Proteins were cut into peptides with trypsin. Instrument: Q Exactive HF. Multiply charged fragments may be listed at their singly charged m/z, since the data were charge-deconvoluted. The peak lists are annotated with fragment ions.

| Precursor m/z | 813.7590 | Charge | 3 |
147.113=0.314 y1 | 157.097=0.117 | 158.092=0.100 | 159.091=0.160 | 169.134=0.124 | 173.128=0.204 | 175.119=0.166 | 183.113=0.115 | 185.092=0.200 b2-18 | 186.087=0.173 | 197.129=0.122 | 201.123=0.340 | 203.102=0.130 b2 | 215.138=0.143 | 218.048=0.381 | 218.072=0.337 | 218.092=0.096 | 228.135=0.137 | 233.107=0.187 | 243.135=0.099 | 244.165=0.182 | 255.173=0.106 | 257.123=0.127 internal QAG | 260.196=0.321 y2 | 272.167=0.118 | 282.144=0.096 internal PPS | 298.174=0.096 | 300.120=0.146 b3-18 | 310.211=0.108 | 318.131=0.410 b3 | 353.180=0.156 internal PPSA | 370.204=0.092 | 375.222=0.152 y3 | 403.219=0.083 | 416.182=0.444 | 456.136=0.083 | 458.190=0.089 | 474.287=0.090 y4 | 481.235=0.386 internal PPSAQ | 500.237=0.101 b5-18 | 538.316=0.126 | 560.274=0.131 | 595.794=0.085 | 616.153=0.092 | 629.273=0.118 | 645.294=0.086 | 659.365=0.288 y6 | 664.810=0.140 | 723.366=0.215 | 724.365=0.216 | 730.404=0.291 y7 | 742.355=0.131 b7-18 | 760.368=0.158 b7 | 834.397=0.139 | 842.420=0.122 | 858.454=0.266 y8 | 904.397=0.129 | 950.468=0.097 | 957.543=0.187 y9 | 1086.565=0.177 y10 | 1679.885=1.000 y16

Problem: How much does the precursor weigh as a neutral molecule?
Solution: Multiplying (m/z − 1.00728) by 3 gives a neutral mass of 2438.255 Da.

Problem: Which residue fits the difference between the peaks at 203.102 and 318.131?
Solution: Peak-to-peak difference 115.029; matches aspartate (D), residue mass 115.027.

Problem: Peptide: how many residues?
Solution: Residue count: 23.

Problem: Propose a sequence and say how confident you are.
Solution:
1. TTDISIEPPSAQLEVQAGQVDLK [99%]

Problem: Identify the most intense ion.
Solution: It is y16 at m/z 1679.885: the last 16 residues (PPSAQLEVQAGQVDLK), charge 1+.

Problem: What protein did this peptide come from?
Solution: Protein AHNAK2 (AHNAK2, Q8IVF2), residues 3023 to 3045.

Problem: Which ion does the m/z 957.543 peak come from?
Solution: The annotation at m/z 957.543 is y9, which stands for the last 9 residues (VQAGQVDLK), charge 1+.